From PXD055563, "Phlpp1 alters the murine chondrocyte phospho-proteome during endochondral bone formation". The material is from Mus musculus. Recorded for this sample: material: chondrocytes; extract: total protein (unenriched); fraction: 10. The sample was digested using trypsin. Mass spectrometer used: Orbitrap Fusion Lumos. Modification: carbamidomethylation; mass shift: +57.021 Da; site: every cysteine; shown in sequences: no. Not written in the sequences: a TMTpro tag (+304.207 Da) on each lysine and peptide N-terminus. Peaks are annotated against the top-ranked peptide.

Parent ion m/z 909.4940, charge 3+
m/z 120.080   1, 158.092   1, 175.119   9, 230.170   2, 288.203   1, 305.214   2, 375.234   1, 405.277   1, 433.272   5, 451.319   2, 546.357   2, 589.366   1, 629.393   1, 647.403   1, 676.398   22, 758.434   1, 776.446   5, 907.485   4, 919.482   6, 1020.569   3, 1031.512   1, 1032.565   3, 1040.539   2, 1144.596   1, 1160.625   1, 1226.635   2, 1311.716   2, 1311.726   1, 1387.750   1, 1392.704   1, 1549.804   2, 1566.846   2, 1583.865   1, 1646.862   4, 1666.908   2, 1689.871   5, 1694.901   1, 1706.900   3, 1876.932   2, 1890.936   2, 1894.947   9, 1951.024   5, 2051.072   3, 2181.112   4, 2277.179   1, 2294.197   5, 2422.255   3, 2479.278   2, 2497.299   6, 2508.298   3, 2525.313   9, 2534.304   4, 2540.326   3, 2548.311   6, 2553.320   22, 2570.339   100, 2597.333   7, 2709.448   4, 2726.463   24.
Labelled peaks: none
Peptide call: unknown
Observed mass: 2725.460 Da